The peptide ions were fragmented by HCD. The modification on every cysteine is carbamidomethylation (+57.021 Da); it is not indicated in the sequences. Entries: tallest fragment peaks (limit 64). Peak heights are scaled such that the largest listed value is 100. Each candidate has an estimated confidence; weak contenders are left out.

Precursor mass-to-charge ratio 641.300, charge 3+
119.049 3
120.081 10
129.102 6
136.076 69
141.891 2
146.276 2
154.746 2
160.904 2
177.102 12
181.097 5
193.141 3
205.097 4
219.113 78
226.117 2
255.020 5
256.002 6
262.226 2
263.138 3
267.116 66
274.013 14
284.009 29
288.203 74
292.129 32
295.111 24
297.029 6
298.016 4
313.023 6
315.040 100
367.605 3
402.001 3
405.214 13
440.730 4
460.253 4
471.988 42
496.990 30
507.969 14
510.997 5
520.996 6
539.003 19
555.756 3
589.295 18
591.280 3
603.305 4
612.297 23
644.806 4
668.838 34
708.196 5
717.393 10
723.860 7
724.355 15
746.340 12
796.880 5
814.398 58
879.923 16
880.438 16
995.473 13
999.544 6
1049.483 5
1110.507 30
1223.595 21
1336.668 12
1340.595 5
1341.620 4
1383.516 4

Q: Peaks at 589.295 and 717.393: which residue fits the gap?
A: With a residue mass of 128.095, lysine (K) matches the gap of 128.098.

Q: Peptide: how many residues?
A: Number of residues: 15.

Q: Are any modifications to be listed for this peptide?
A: Modifications to report: none.

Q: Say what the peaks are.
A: 288.203 (y2 +LR), 460.253 (y4 +GD), 589.295 (y5 +E), 717.393 (y6 +K), 880.438 (y7 +Y), 440.730 (y7(2+)), 995.473 (y8 +D), 1110.507 (y9 +D), 555.756 (y9(2+)), 1223.595 (y10 +L), 612.297 (y10(2+)), 1336.668 (y11 +L), 668.838 (y11(2+)), 814.398 (y13(2+) +YQ), 879.923 (y14(2+) +M), 295.111 (b2 +YM), 723.860 (y12-H2O(2+)), 724.355 (y12-NH3(2+)), 267.116 (a2), 292.129 (internal YQ), 405.214 (internal YQL), 136.076 (imm(Y))

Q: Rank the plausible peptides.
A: YMYQLLDDYKEGDLR (probable)

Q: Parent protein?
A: Spindlin-2A (SPIN2A, Q99865), residues 173 to 187 (shared; other genes: 2).

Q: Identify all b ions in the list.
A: b2.